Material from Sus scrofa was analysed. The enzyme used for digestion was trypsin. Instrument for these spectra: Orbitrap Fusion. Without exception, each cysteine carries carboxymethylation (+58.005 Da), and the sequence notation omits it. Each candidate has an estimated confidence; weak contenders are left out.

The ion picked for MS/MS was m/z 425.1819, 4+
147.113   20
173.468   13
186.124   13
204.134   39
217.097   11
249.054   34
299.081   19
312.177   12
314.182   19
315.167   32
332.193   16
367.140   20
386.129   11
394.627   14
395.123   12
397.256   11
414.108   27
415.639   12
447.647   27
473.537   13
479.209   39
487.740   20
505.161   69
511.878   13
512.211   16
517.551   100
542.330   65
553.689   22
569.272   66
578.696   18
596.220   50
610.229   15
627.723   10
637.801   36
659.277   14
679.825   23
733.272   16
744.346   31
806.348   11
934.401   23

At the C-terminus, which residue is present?
K = lysine.

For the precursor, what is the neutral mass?
The expression (m/z − 1.00728) × 4 evaluates to 1696.698 Da.

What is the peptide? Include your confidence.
{"FDCHYCRDPLQGK": "confident, 99%"}

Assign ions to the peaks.
y1 147.113 | y2-18 186.124 | y2 204.134 | internal-CH 299.081 | y3-18 314.182 | y3-17 315.167 | y3 332.193 | b8^3 386.129 | internal-DCH 414.108 | y11^3 479.209 | y8^2 487.740 | y12^3 517.551 | y5 542.330 | y9^2 569.272 | b8^2 578.696 | y10^2 637.801